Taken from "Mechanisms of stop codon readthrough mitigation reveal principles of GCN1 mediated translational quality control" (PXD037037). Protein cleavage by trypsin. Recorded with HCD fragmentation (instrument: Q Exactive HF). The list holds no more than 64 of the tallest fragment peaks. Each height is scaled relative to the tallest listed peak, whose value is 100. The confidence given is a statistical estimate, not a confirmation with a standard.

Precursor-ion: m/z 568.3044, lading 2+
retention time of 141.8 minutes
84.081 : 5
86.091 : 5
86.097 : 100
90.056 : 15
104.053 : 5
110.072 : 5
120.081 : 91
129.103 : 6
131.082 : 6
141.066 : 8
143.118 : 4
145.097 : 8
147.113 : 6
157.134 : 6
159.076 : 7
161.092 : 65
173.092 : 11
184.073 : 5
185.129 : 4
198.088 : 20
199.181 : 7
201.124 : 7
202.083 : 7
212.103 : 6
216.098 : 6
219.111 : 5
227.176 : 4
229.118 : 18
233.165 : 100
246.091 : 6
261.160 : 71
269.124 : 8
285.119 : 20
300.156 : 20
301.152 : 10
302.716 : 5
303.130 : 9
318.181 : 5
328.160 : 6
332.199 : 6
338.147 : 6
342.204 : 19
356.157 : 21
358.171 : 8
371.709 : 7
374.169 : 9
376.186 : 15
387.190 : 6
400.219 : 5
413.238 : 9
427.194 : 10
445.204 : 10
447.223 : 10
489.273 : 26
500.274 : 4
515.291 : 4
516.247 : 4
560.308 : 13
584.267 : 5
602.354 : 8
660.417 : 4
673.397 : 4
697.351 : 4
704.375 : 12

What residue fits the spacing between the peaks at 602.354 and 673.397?
A gap of 71.043 fits alanine (A), residue mass 71.037.

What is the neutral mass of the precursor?
The value is 1134.594 Da, the product of (m/z − 1.00728) and 2.

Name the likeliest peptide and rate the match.
#1 FLIDLASGGTAA [very high]

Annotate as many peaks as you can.
86.097: imm(L/I) | 90.056: y1 | 120.081: imm(F) | 131.082: AS-28 internal | 141.066: AS-18 internal | 145.097: TA-28 internal | 157.134: LA-28 internal | 159.076: AS internal | 161.092: y2 | 173.092: TA internal | 184.073: SGG-18 internal | 185.129: LA internal | 198.088: ASG-18 internal | 199.181: LI-28 internal | 201.124: ID-28 internal | 202.083: SGG internal | 216.098: ASG internal | 227.176: LI internal | 229.118: ID internal | 233.165: a2 | 261.160: b2 | 300.156: DLA internal | 301.152: y4-18 | 303.130: SGGT internal | 342.204: LID internal | 358.171: y5-18 | 376.186: y5 | 387.190: DLAS internal | 413.238: IDLA internal | 445.204: y6-18 | 489.273: b4 | 516.247: y7-18 | 602.354: b5 | 673.397: b6

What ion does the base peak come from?
It is a2 at m/z 233.165: the first 2 residues (FL), charge 1+, minus CO.